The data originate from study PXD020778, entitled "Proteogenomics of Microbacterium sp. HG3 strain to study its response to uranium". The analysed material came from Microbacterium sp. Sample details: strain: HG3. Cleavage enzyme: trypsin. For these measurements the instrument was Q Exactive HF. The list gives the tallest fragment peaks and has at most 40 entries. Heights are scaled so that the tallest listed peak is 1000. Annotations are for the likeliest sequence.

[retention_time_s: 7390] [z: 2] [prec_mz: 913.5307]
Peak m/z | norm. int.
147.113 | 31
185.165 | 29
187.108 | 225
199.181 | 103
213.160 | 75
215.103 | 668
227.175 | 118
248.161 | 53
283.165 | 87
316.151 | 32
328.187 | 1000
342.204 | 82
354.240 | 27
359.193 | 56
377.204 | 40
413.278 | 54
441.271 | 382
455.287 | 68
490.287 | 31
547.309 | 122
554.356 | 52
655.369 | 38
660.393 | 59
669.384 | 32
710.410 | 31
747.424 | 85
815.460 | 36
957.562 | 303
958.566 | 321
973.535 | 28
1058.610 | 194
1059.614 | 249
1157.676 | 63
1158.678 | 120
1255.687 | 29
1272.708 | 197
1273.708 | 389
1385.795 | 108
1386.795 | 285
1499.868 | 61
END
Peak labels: y1 147.11 | VL-CO internal 185.17 | a2 187.11 | LL-CO internal 199.18 | VL internal 213.16 | b2 215.10 | LL internal 227.18 | y2 248.16 | DVT internal 316.15 | b3 328.19 | LID internal 342.20 | y3-H2O 359.19 | y3 377.20 | a4 413.28 | b4 441.27 | LLID internal 455.29 | y4 490.29 | y5 547.31 | b5 554.36 | y6 660.39 | b6 669.38 | y7 747.42 | y9 957.56 | y9 isotope 958.57 | y10 1058.61 | y10 isotope 1059.61 | y11 1157.68 | y12-NH3 1255.69 | y12 1272.71 | y13 1385.80
Leading candidate: DVLLIDVTPLSLGIETK (0.99)
Mods: none | Calculated mass: 1825.0448 Da | Error: +1.1 ppm | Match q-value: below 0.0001 | Neutral mass: 1825.047 Da